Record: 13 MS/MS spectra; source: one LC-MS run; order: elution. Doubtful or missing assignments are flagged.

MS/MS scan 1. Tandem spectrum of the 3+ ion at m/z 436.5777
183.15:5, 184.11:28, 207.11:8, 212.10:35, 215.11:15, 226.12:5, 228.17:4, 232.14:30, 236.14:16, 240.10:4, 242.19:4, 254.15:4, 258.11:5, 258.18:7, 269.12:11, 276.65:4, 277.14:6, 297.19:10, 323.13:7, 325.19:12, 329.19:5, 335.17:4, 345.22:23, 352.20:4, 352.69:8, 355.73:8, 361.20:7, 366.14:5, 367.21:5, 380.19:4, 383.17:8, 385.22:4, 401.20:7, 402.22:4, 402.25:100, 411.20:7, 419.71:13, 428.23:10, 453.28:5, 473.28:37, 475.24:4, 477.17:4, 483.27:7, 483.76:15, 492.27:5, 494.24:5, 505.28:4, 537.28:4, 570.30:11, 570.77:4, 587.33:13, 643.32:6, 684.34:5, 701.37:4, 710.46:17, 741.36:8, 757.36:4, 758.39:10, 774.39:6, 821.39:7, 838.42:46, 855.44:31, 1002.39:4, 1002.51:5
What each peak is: 232.14 -> y2+ +GR, 345.22 -> y3+ +L, 402.25 -> y4+ +G, 473.28 -> y5+ +A, 587.33 -> y6+ +N, 701.37 -> y7+ +N, 758.39 -> y8+ +G, 855.44 -> y9+ +P, 428.23 -> y9++, 492.27 -> y10++ +K, 212.10 -> b3+ +GT(-h2o)A, 325.19 -> b4+ +I, 453.28 -> b5+ +K, 361.20 -> b8++ +PGN, 215.11 -> y2-NH3+, 385.22 -> y4-NH3+, 570.30 -> y6-NH3+, 684.34 -> y7-NH3+, 741.36 -> y8-NH3+, 838.42 -> y9-NH3+, 419.71 -> y9-NH3++, 483.76 -> y10-NH3++, 352.20 -> b8-H2O++, 352.69 -> b8-NH3++, 184.11 -> a3+, 297.19 -> a4+, 242.19 -> int(IK), 269.12 -> int(PGN), 383.17 -> int(PGNN)
Proposed peptide: GT(-h2o)AIKPGNNAGLGR (leaning, 70%)
Observed mass: 1306.711 Da

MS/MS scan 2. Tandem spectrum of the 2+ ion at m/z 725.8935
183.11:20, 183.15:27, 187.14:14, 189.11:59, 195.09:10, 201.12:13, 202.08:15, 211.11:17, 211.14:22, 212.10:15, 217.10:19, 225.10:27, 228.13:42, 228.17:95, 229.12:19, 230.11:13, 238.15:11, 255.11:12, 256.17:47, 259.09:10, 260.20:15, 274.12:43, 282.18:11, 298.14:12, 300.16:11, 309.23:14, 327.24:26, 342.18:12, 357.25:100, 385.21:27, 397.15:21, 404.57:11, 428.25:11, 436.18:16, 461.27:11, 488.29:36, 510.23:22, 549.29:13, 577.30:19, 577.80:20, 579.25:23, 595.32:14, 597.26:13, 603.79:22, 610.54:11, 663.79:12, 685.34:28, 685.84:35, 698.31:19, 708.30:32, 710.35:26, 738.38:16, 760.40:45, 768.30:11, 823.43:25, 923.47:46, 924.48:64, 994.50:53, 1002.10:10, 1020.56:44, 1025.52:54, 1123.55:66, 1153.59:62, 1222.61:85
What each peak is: 260.20 -> y2+ +LK, 357.25 -> y3+ +P, 488.29 -> y4+ +M, 760.40 -> y7+ +GSQ, 923.47 -> y8+ +Y, 994.50 -> y9+ +A, 1123.55 -> y10+ +E, 1222.61 -> y11+ +V, 228.17 -> b2+ +VK, 327.24 -> b3+ +V, 211.14 -> b2-NH3+, 309.23 -> b3-H2O+, 300.16 -> int(VEA), 342.18 -> int(MPL), 428.25 -> int(KVEA), 436.18 -> int(YGSQ), 924.48 -> y8+ 13C
Proposed peptide: VKVEAYGSQMPLK picked at isotope +1 (confident, 99%)
Mods: none
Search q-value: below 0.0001
Protein's organism: Chlorobaculum tepidum
Observed mass: 1449.772 Da (M+1 peak)

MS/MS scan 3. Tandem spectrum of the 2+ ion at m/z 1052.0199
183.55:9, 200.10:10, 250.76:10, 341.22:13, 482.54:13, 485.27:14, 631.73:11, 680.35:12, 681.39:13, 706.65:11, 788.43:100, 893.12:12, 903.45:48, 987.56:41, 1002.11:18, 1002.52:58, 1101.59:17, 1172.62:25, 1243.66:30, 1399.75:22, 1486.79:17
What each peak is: 788.43 -> y7+, 903.45 -> y8+ +N(deam), 1002.52 -> y9+ +V, 1101.59 -> y10+ +V, 1172.62 -> y11+ +A, 1243.66 -> y12+ +A, 1399.75 -> y14+ +GV, 1486.79 -> y15+ +S, 200.10 -> int(AQ), 341.22 -> int(VAAV)
Proposed peptide: SAQESNSGVAAVVN(deam)GVEITNR (fairly confident, 90%)
Mods: deamidation on N14
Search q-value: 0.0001
Protein's organism: Chlorobaculum tepidum
Observed mass: 2102.025 Da

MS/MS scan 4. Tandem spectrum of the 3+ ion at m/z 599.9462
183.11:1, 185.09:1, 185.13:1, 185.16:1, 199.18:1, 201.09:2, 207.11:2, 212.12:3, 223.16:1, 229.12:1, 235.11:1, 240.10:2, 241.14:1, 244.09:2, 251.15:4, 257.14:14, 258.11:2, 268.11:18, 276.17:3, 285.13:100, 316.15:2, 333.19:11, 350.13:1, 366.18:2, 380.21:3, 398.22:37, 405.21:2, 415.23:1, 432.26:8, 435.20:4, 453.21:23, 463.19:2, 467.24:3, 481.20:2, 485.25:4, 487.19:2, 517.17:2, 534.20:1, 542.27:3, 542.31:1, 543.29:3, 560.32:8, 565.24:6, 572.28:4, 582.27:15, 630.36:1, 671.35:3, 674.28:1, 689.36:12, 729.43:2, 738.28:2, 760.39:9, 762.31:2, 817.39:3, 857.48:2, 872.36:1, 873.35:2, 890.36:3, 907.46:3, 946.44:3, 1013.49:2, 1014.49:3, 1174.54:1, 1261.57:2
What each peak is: 276.17 -> y2+ +TR, 333.19 -> y3+ +G, 432.26 -> y4+ +V, 560.32 -> y5+ +Q, 689.36 -> y6+ +E, 760.39 -> y7+ +A, 907.46 -> y8+ +F, 534.20 -> b6+, 762.31 -> b8+ +LD, 890.36 -> b9+ +Q, 415.23 -> y4-NH3+, 542.31 -> y5-H2O+, 543.29 -> y5-NH3+, 671.35 -> y6-H2O+, 517.17 -> b6-NH3+, 872.36 -> b9-H2O+, 873.35 -> b9-NH3+
Proposed peptide: GGGTNM(ox)LDQFAEQVGTR picked at isotope +1 (confident, 99%)
Mods: oxidation on M6
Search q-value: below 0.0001
Protein's organism: Chlorobaculum tepidum
Observed mass: 1796.817 Da (M+1 peak)

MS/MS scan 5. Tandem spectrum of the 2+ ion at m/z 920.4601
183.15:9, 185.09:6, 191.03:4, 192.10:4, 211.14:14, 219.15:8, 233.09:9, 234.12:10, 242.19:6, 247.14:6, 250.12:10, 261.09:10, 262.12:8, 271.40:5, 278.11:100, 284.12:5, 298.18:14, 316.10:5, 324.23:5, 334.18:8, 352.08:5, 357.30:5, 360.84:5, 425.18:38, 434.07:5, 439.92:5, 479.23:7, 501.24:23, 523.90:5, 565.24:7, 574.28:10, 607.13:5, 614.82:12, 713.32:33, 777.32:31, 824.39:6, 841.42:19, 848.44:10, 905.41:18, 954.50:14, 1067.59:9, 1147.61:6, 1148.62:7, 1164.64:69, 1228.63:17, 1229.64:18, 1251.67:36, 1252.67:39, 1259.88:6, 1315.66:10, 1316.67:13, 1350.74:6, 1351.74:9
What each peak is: 565.24 -> y4+, 777.32 -> y6+ +PD, 905.41 -> y7+ +K, 1228.63 -> y10+ +PII, 614.82 -> y10++, 1315.66 -> y11+ +S, 278.11 -> b2+ +YN, 425.18 -> b3+ +F, 713.32 -> y6-CH4SO+, 841.42 -> y7-CH4SO+, 954.50 -> y8-CH4SO+, 501.24 -> y8-NH3++, 1067.59 -> y9-CH4SO+, 1164.64 -> y10-CH4SO+, 1251.67 -> y11-CH4SO+, 1350.74 -> y12-CH4SO+, 261.09 -> b2-NH3+, 824.39 -> b14-NH3++, 250.12 -> a2+, 298.18 -> int(SPI), 324.23 -> int(PII), 334.18 -> int(FVS), 1229.64 -> y10+ 13C, 1252.67 -> y11-CH4SO+ 13C, 1316.67 -> y11+ 13C, 1351.74 -> y12-CH4SO+ 13C
Proposed peptide: YNFVSPIIKPDNM(ox)ER picked at isotope +1 (confident, 99%)
Mods: oxidation on M13
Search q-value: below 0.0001
Protein's organism: Chlorobaculum tepidum
Observed mass: 1838.906 Da (M+1 peak)

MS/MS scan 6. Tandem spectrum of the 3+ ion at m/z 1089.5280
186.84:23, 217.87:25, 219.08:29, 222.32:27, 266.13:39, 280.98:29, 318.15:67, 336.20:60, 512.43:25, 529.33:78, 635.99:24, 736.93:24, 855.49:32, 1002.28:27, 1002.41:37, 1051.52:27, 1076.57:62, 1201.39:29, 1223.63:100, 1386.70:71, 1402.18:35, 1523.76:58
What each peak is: 1076.57 -> y11+, 1223.63 -> y12+ +F, 1386.70 -> y13+ +Y, 1523.76 -> y14+ +H, 336.20 -> b3+ +VVH
Proposed peptide: VVHQVDSTEFGISDIDHYFSSSGSLQLAAR picked at isotope +1 (tentative, 55%)
Observed mass: 3265.562 Da (M+1 peak)

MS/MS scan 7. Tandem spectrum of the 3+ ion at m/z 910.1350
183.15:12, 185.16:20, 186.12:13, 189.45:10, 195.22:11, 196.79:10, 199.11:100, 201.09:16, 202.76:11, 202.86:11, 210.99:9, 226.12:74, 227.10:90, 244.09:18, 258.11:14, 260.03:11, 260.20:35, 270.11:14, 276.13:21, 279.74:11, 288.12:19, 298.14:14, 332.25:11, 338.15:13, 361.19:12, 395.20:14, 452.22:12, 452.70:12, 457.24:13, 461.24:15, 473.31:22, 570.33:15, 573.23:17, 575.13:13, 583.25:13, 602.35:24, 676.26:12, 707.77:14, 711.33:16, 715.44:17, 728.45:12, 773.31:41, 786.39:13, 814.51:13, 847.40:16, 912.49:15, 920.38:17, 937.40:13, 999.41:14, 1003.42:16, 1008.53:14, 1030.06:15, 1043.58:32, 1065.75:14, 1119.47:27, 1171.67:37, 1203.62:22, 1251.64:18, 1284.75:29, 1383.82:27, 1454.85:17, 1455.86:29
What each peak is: 260.20 -> y2+ +IK, 473.31 -> y4+ +NV, 602.35 -> y5+ +E, 715.44 -> y6+ +I, 814.51 -> y7+ +V, 1043.58 -> y9+ +ND, 1171.67 -> y10+ +K, 1284.75 -> y11+ +I, 1383.82 -> y12+ +V, 1454.85 -> y13+ +A, 1030.06 -> y18++, 1251.64 -> y23++, 227.10 -> b2+ +PE, 395.20 -> b4+ +PA, 452.22 -> b5+ +G, 583.25 -> b6+ +M, 999.41 -> b10+, 199.11 -> a2+, 201.09 -> int(EA), 226.12 -> int(PAG), 244.09 -> int(EN), 270.11 -> int(SEA-H2O), 276.13 -> int(FQ), 288.12 -> int(SEA), 298.14 -> int(EPA), 457.24 -> int(KNDV), 573.23 -> int(PAGMSE), 1455.86 -> y13+ 13C
Proposed peptide: PEPAGMSEAEFQAVIKNDVIENVIK (confident, 99%)
Mods: none
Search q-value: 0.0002
Protein's organism: Chlorobaculum tepidum
Observed mass: 2727.383 Da

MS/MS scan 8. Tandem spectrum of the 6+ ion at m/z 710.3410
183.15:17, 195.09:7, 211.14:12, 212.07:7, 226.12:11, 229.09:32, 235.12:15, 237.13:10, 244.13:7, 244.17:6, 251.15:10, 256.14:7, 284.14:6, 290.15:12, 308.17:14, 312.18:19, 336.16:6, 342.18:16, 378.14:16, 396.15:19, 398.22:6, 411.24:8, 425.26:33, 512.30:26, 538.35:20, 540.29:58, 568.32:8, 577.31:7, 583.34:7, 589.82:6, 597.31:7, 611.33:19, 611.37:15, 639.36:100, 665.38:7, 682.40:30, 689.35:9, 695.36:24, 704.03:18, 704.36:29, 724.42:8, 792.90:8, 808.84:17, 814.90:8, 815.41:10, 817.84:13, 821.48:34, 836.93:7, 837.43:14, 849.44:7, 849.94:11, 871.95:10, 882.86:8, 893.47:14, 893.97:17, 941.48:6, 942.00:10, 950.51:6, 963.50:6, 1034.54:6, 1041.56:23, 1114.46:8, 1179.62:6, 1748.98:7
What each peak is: 312.18 -> y2+ +HR, 425.26 -> y3+ +I, 538.35 -> y4+ +L, 724.42 -> y5+ +W, 821.48 -> y6+ +P, 411.24 -> y6++, 1041.56 -> y8+ +GY, 589.82 -> y9++ +H, 942.00 -> y15++, 396.15 -> b3+ +EEH, 817.84 -> b14++, 378.14 -> b3-H2O+, 808.84 -> b14-H2O++, 308.17 -> int(HGL)
Proposed peptide: EEHPHGLADRDFDDM(ox)FTTDKPIIFAYHGYPWLIHR picked at isotope +1 (fairly confident, 90%)
Mods: oxidation on M15
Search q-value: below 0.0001
Protein's organism: Chlorobaculum tepidum
Observed mass: 4256.002 Da (M+1 peak)

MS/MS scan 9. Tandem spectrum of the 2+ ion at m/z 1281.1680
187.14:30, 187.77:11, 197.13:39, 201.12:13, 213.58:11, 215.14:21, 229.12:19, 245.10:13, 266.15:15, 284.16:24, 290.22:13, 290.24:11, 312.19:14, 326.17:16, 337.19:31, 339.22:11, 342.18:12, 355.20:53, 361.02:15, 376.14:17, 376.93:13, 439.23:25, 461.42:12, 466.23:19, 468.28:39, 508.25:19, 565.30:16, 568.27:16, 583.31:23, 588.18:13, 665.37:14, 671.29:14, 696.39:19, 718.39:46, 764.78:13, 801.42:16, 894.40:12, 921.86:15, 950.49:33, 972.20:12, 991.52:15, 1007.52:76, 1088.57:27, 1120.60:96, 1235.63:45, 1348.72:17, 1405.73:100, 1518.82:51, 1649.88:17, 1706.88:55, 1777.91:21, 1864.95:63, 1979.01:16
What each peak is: 439.23 -> y3+ +TYR, 568.27 -> y4+ +E, 950.49 -> y8+, 1007.52 -> y9+ +G, 1120.60 -> y10+ +I, 1235.63 -> y11+ +D, 1348.72 -> y12+ +L, 1405.73 -> y13+ +G, 1518.82 -> y14+ +I, 1706.88 -> y16+ +GM, 1777.91 -> y17+ +A, 1864.95 -> y18+ +S, 229.12 -> b2+ +VE, 326.17 -> b3+ +P, 583.31 -> b6+ +VSA, 696.39 -> b7+ +I, 565.30 -> b6-H2O+, 201.12 -> a2+, 187.14 -> int(TI-CO), 197.13 -> int(PV), 215.14 -> int(TI), 266.15 -> int(PVS-H2O), 284.16 -> int(PVS), 355.20 -> int(PVSA), 468.28 -> int(PVSAI)
Proposed peptide: VEPVSAISAGMIGLDIGPATIETYR picked at isotope +1 (confident, 99%)
Mods: none
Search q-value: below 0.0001
Protein's organism: Chlorobaculum tepidum
Observed mass: 2560.321 Da (M+1 peak)

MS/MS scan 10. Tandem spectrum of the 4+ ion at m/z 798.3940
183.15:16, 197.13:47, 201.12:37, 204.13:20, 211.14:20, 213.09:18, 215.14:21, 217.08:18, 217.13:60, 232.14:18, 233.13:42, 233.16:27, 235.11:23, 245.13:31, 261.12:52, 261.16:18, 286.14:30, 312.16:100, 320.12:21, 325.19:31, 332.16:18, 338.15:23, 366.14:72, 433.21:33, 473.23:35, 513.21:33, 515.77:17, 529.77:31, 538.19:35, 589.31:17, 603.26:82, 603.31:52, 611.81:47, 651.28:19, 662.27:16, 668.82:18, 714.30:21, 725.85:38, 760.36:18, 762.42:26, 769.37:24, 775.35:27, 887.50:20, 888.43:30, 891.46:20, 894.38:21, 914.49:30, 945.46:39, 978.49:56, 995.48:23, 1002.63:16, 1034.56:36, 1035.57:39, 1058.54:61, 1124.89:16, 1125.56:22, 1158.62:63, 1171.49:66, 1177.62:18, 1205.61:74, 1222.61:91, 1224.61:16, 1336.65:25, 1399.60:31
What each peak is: 204.13 -> y2+ +GK, 762.42 -> y7+, 891.46 -> y8+ +E, 978.49 -> y9+ +S, 1125.56 -> y10+ +F, 1222.61 -> y11+ +P, 611.81 -> y11++, 662.27 -> b6+, 775.35 -> b7+ +L, 888.43 -> b8+ +L, 945.46 -> b9+ +G, 473.23 -> b9++, 1058.54 -> b10+ +L, 529.77 -> b10++, 1205.61 -> b11+ +F, 603.31 -> b11++, 1336.65 -> b12+ +M, 668.82 -> b12++, 725.85 -> b13++ +N, 769.37 -> b14++ +S, 914.49 -> y9-CH4SO+, 1158.62 -> y11-CH4SO+, 760.36 -> b14-H2O++, 1177.62 -> a11+, 332.16 -> int(PFS)
Proposed peptide: DNAHSHLLGLFMNSSETIPFSEGQLM(ox)LGK picked at isotope +1 (fairly confident, 90%)
Mods: oxidation on M26
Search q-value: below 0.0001
Protein's organism: Chlorobaculum tepidum
Observed mass: 3189.547 Da (M+1 peak)

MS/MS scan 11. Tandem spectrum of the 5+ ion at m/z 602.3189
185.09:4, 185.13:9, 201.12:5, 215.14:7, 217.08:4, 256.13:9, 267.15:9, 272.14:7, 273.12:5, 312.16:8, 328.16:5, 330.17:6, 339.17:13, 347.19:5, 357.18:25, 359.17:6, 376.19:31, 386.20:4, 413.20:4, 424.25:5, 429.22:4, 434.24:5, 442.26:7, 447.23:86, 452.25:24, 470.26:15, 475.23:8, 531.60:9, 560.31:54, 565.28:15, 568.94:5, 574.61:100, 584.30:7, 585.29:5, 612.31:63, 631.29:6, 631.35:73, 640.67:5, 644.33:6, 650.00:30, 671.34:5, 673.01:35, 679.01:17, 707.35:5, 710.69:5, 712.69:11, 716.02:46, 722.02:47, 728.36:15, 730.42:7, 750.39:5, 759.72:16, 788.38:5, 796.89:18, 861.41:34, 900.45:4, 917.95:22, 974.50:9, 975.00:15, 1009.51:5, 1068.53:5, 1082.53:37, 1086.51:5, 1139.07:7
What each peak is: 376.19 -> y3+ +SNR, 447.23 -> y4+ +A, 560.31 -> y5+ +L, 631.35 -> y6+ +A, 730.42 -> y7+ +V, 386.20 -> b7++, 900.45 -> b8+ +E, 1086.51 -> b10+ +AD, 671.34 -> b12++ +RV, 728.36 -> b13++ +N, 796.89 -> b14++ +H, 531.60 -> b14+++, 861.41 -> b15++ +E, 574.61 -> b15+++, 917.95 -> b16++ +I, 612.31 -> b16+++, 974.50 -> b17++ +L, 650.00 -> b17+++, 679.01 -> b18+++ +S, 1082.53 -> b19++ +E, 722.02 -> b19+++, 1139.07 -> b20++ +I, 759.72 -> b20+++, 272.14 -> y2-NH3+, 359.17 -> y3-NH3+, 429.22 -> y4-H2O+, 788.38 -> b14-NH3++, 185.13 -> int(AL), 201.12 -> int(LS), 217.08 -> int(SE), 273.12 -> int(ASN), 312.16 -> int(LSE-H2O), 330.17 -> int(LSE), 975.00 -> b17++ 13C
Proposed peptide: IRDDVATEADRVNHEILSEIVALASNR picked at isotope +1 (confident, 99%)
Mods: none
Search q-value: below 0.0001
Protein's organism: Chlorobaculum tepidum
Observed mass: 3006.558 Da (M+1 peak)

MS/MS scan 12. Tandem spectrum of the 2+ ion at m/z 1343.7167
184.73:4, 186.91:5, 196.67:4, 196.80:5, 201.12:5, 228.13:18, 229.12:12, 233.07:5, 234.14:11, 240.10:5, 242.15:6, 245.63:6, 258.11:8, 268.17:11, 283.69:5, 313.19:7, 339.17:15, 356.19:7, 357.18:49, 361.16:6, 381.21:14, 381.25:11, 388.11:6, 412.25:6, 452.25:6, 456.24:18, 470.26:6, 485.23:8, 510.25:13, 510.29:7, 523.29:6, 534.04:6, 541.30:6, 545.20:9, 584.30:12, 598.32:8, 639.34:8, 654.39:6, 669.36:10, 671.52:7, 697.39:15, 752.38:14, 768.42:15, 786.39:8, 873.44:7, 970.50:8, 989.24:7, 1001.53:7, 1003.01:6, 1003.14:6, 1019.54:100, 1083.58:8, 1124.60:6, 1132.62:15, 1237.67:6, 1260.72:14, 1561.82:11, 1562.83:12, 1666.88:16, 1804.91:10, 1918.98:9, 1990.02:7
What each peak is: 234.14 -> y2+ +SK, 381.21 -> y3+ +F, 510.25 -> y4+ +E, 752.38 -> y6+ +LE, 1019.54 -> y9+ +PGI, 1132.62 -> y10+ +L, 1260.72 -> y11+ +K, 1561.82 -> y13+ +WD, 1804.91 -> y15+ +NE, 229.12 -> b2+ +VE, 357.18 -> b3+ +Q, 456.24 -> b4+ +V, 584.30 -> b5+ +Q, 697.39 -> b6+ +L, 768.42 -> b7+ +A, 1124.60 -> b10+ +INE, 1666.88 -> b14+, 1001.53 -> y9-H2O+, 339.17 -> b3-H2O+, 201.12 -> a2+, 228.13 -> int(QV), 240.10 -> int(EQ-H2O), 242.15 -> int(QL), 258.11 -> int(EQ), 268.17 -> int(LPG), 313.19 -> int(QLA), 356.19 -> int(QVQ), 381.25 -> int(LPGI), 412.25 -> int(VQLA), 485.23 -> int(EQVQ), 510.29 -> int(PGILE), 545.20 -> int(NEWD), 1562.83 -> y13+ 13C
Proposed peptide: VEQVQLAINEWDKLPGILEEFSK picked at isotope +1 (confident, 99%)
Mods: none
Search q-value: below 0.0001
Protein's organism: Chlorobaculum tepidum
Observed mass: 2685.419 Da (M+1 peak)

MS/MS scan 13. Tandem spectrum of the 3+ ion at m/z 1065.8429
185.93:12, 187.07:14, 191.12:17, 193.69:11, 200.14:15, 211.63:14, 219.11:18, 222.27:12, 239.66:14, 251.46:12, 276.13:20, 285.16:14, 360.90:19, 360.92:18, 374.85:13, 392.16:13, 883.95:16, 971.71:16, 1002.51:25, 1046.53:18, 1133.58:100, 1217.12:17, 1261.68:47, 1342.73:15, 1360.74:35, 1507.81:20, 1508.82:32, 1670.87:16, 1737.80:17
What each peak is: 1133.58 -> y9+, 1261.68 -> y10+ +K, 1360.74 -> y11+ +V, 1507.81 -> y12+ +F, 1670.87 -> y13+ +Y, 219.11 -> b2+ +FA, 276.13 -> b3+ +G, 1342.73 -> y11-H2O+, 191.12 -> a2+, 187.07 -> int(GE), 1508.82 -> y12+ 13C
Proposed peptide: FAGENDEIEVADAYYFVKPYLEEVLDR picked at isotope +1 (leaning, 70%); FAGEN(deam)DEIEVADAYYFVKPYLEEVLDR (doubtful, 20%)
A deamidated peptide is hard to tell from a heavier isotope of the unmodified one.
Protein's organism: Chlorobaculum tepidum
Observed mass: 3194.507 Da (M+1 peak)

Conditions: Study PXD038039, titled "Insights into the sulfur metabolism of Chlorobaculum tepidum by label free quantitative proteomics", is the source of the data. Sample organism: Chlorobaculum tepidum TLS. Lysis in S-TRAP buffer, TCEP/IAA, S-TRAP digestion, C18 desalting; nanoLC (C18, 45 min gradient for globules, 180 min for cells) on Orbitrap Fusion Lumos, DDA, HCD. The sample: material: whole cell lysate; time: 20 hours post incubation. Digestion was done with trypsin. The technique used to fragment the peptides was HCD.